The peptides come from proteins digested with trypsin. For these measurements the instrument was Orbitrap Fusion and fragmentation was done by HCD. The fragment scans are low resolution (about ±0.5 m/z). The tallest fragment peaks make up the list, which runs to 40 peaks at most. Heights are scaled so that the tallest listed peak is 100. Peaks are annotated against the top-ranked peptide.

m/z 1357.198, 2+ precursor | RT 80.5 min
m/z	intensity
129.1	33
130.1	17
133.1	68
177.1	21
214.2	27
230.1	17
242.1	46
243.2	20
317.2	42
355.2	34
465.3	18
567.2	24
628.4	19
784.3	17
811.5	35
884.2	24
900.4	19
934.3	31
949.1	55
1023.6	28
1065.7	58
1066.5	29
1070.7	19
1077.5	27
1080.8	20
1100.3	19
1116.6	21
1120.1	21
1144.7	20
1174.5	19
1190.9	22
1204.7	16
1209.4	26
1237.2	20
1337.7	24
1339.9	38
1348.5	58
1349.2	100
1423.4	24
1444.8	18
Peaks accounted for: 317.2 is y3+ +GLK | 628.4 is y6+ +PVD | 784.3 is y7+ +R | 1174.5 is y10+ +VYQ | 1337.7 is y11+ +Y | 1065.7 is y18++ | 242.1 is b2+ +QL | 355.2 is b3+ +I | 129.1 is y1-H2O+ | 465.3 is b4-H2O+ | 567.2 is b5-NH3+ | 884.2 is b8-NH3+ | 214.2 is a2+ | 1348.5 is precursor-H2O++
Plausible peptides:
#1 QLIQTPYGSAWMYVYQRPVDGLK	0.90
Monoisotopic mass: 2712.3734 Da | Share of listed intensity explained: 37% | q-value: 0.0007 | Neutral mass: 2712.381 Da | Residues whose order the peaks leave open: Q1-L2, Q4-T5, P6-M12, V14-Q16, P18-D20, G21-K23